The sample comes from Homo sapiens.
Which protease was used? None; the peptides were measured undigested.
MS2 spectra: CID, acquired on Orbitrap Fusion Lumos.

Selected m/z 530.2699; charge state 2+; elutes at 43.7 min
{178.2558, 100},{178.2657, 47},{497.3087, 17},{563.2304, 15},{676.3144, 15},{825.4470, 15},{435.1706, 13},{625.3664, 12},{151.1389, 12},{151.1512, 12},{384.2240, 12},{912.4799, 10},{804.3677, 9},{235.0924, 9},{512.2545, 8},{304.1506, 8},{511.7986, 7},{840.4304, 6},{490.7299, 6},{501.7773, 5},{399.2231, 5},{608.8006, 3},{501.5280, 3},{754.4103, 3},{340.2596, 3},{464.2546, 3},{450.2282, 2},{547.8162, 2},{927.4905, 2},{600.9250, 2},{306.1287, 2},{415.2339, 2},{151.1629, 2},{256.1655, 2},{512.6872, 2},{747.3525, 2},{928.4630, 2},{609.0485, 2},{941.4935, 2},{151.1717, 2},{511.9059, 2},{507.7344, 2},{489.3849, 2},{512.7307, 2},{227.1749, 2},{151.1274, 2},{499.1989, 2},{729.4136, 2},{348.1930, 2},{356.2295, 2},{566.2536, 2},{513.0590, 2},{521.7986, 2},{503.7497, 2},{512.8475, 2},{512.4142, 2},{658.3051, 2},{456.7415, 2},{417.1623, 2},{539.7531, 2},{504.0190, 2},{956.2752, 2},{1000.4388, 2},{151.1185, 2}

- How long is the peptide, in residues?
  Residues: 11.

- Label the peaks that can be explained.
  y2 +SE at 235.0924; y3 +A at 306.1287; y4 +E at 435.1706; y5 +Q at 563.2304; y6 +L at 676.3144; y7 +A at 747.3525; y8 +G at 804.3677; b3 +AAI at 256.1655; b5 +GA at 384.2240; b6 +L at 497.3087; b7 +Q at 625.3664; b8 +E at 754.4103; b9 +A at 825.4470; b10 +S at 912.4799; y4-H2O at 417.1623; y6-H2O at 658.3051; a5 at 356.2295

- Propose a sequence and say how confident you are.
  AAIGALQEASE
ID confidence: 0.99